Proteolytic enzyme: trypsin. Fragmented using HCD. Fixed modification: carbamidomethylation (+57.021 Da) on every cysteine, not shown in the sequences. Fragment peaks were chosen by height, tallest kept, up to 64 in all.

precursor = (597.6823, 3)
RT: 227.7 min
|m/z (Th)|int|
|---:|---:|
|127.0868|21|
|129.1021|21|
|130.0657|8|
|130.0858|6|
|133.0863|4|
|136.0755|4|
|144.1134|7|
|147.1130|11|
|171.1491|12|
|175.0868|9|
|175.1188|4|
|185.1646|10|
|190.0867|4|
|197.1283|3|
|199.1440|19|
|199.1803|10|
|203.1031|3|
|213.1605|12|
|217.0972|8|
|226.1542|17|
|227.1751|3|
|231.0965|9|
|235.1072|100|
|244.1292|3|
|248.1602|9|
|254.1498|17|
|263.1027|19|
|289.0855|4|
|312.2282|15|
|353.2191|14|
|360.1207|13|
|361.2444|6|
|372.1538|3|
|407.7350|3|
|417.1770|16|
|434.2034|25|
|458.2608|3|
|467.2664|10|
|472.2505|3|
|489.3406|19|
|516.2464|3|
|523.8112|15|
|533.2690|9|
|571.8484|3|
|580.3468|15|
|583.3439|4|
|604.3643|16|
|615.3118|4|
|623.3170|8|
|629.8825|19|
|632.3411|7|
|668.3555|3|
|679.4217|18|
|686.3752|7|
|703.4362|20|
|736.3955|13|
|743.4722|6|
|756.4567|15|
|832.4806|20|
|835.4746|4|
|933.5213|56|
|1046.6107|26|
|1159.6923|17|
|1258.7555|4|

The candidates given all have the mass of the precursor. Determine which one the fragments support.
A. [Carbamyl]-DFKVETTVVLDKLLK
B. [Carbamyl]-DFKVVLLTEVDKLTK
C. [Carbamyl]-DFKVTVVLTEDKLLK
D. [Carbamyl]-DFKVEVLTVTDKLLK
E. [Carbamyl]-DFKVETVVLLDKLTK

B.

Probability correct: 0.99
Ion assignments: 129.10 (y1-18), 130.09 (y1-17), 147.11 (y1), 171.15 (internal VV-28), 185.16 (internal VL-28), 199.14 (internal VV), 199.18 (internal LL-28), 203.10 (internal TE-28), 213.16 (internal VL), 227.18 (internal LL), 231.10 (internal TE), 244.13 (internal DK), 248.16 (y2), 312.23 (internal VVL), 361.24 (y3), 407.74 (y7-18(2+)), 417.18 (b3-17), 434.20 (b3), 458.26 (y8-18(2+)), 467.27 (y8(2+)), 489.34 (y4), 516.25 (b4-17), 523.81 (y9(2+)), 533.27 (b4), 580.35 (y10(2+)), 604.36 (y5), 615.31 (b5-17), 629.88 (y11(2+)), 632.34 (b5), 679.42 (y12(2+)), 703.44 (y6), 743.47 (y13(2+)), 832.48 (y7), 933.52 (y8), 1046.61 (y9), 1159.69 (y10), 1258.76 (y11)